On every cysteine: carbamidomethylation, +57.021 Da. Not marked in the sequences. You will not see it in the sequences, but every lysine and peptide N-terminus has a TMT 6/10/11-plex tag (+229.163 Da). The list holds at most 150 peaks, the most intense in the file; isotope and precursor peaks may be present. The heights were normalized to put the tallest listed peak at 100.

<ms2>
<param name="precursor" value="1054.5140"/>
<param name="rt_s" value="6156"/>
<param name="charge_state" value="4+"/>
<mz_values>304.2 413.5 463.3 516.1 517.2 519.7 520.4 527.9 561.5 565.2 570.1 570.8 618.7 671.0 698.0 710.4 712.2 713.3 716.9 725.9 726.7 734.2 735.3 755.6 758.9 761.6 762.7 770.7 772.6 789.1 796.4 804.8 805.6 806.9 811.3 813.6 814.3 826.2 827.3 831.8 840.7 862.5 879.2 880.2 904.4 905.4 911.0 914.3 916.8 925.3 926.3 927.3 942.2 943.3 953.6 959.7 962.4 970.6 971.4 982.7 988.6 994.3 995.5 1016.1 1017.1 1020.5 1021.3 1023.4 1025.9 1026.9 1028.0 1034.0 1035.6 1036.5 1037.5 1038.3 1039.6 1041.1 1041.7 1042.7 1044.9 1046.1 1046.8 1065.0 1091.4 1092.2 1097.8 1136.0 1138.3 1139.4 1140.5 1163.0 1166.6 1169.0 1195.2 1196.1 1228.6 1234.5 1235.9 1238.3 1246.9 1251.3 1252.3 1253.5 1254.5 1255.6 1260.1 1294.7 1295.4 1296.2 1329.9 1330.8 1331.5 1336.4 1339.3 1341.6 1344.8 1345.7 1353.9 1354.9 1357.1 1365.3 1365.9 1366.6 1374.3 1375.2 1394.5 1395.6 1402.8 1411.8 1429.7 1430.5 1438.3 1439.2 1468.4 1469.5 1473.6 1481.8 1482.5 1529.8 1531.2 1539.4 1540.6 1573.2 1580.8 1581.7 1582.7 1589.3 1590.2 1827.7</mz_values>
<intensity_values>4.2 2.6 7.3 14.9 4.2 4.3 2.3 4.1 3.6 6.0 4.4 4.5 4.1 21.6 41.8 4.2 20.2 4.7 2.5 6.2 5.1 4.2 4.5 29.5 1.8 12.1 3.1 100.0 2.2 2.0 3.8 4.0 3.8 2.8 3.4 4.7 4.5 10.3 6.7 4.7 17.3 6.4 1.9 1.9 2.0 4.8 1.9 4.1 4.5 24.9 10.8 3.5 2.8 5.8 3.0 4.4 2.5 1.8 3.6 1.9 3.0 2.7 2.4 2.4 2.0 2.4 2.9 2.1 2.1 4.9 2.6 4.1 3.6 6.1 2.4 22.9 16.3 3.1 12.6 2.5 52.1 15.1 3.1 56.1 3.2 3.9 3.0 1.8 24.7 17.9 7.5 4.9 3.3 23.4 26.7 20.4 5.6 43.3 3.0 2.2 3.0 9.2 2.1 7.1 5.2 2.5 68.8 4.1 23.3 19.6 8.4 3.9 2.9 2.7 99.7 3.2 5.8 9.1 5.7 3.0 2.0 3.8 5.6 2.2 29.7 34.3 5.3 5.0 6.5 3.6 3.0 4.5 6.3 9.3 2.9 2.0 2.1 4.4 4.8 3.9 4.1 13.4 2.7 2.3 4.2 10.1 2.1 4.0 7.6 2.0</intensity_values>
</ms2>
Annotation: 516.1: y4; 517.2: y4 isotope; 565.2: b3; 671.0: b10^2; 698.0: y12^2; 712.2: y6 or b4; 811.3: y7; 826.2: b5; 827.3: b5 isotope; 925.3: b6; 926.3: b6 isotope; 1038.3: b7; 1044.9: b17^2; 1065.0: y18^2; 1138.3: y19^2; 1195.2: y20^2; 1253.5: b9; 1254.5: b9 isotope; 1295.4: y22^2; 1329.9: y23-17^2 or y23-18^2; 1374.3: y24^2; 1394.5: y12; 1395.6: y12 isotope; 1581.7: b26^2
Peptide candidates:
  STFFNVLTNSQASAENFPFCTIDPNESRVPVPDER, near certain
PTMs: only the fixed ones
Formula: C182[13C]4H281N48[15N]O61S
Monoisotopic mass: 4214.0218 Da
Mass error: +1.2 ppm
Cleavages seen: 15 of 34
Residues whose order the peaks leave open: S1-F3, F4-N5, T8-N9, A12-S13, A14-E15, P18-D23, P24-E26, S27-R28, V29-V31, P32-R35

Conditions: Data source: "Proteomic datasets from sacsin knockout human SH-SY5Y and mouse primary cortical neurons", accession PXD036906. Origin (species): Mus musculus. Proteolytic enzyme: trypsin. Fragmentation mode: CID. MS2 resolution: low (0.5 m/z tolerance).